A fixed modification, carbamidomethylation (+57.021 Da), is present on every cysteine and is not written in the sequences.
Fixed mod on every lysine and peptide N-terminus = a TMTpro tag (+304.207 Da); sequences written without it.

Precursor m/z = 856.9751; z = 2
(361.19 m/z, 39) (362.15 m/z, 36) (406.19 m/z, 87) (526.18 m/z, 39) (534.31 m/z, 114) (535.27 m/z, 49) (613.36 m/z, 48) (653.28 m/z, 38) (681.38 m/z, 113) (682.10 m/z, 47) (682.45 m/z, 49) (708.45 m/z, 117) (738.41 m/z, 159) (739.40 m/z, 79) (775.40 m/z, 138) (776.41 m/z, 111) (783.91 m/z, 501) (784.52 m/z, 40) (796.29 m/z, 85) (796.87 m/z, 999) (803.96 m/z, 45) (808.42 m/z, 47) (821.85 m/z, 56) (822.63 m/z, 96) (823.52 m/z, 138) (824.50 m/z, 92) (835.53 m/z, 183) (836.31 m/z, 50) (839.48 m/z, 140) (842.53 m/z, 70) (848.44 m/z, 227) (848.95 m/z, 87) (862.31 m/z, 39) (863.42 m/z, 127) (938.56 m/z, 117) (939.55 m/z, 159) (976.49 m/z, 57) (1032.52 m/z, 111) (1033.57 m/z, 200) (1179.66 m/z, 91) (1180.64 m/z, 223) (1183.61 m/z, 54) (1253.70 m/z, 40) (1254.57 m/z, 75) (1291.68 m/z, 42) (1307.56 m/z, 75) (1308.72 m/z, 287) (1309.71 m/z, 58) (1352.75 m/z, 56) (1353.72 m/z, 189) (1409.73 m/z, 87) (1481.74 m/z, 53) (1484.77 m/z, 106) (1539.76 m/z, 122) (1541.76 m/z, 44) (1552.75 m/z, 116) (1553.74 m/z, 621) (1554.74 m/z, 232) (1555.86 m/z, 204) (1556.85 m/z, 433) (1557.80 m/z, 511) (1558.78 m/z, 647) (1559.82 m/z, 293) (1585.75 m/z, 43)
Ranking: {"TQFGISPFAVWR": "90%"}
Elemental formula: C76[13C]7H122N18[15N]2O19
Theoretical neutral mass: 1711.9371 Da
Error: -0.8 ppm
Matched intensity: 15%
Bond coverage: 8 of 11
Source protein: Glycoside hydrolase (KY5_1385c, A0A291Q4G2)
Neutral mass: 1711.936 Da
Labelled peaks: 361.19 -> y2, 406.19 -> b1, 534.31 -> b2, 535.27 -> b2 isotope, 653.28 -> a3, 681.38 -> b3, 738.41 -> b4, 739.40 -> b4 isotope, 775.40 -> y6, 823.52 -> a5, 862.31 -> y7, 938.56 -> b6, 1032.52 -> y9, 1179.66 -> y10, 1253.70 -> b9, 1307.56 -> y11, 1352.75 -> b10

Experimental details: The sample was taken from Streptomyces formicae. Sample details: material: whole-cell biomass; medium: SFM agar; time: 5 days growth. Peptides were produced with trypsin as the protease. MS/MS on Orbitrap Eclipse, fragmentation by CID. Fragment tolerance: 0.5 m/z.